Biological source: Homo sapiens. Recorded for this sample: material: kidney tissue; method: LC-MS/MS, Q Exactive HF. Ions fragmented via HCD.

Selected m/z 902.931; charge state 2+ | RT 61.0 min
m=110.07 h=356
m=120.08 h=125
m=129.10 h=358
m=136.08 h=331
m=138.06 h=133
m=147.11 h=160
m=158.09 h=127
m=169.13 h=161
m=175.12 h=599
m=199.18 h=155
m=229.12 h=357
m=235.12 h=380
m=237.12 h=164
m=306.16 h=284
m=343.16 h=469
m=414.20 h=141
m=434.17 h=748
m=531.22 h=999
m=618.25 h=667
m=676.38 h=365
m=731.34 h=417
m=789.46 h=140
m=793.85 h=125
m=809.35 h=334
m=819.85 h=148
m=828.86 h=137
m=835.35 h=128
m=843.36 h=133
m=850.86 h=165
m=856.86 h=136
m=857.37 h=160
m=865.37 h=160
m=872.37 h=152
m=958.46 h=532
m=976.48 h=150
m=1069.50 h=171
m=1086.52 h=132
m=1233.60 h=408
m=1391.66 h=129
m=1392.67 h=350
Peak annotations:
110.07	H immonium
120.08	F immonium
136.08	Y immonium
229.12	b2
235.12	int. PH
343.16	b3
414.20	b4
434.17	y3
531.22	y4
618.25	y5
731.34	y6
958.46	y9
1069.50	y10-NH3
1086.52	y10
1233.60	y11
1391.66	y13
Candidate peptides:
- LDNASAFQGAVISPHYD [0.99]
Modified residues: none; Calculated mass: 1803.8428 Da; Bonds covered: 10 of 16; Measured neutral mass: 1803.847 Da; Residues the ladder does not order: L1-D2, S5-A6, G9-V11, H15-D17